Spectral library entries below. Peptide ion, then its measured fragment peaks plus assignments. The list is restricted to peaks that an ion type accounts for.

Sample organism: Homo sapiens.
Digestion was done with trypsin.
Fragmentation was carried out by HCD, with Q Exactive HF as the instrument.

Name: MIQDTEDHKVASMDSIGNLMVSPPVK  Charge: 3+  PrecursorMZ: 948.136
129.102 (I=12) (y1-H2O)
130.086 (I=6) (y1-NH3)
147.113 (I=10) (y1)
217.137 (I=81) (a2)
244.093 (I=9) (int QD)
245.132 (I=20) (b2)
343.233 (I=14) (y3)
373.191 (I=9) (b3)
422.276 (I=7) (y4-H2O)
440.287 (I=100) (y4)
527.319 (I=35) (y5)
626.388 (I=14) (y6)
757.427 (I=28) (y7)
801.350 (I=11) (b14^2)
870.510 (I=11) (y8)
984.558 (I=11) (y9)
986.936 (I=7) (b18^2)
987.439 (I=13) (b18^2 iso1)
1041.576 (I=56) (y10)
1154.654 (I=7) (y11)
1241.694 (I=12) (y12)
1291.129 (I=8) (y24-NH3^2)
Estimated confidence: 0.99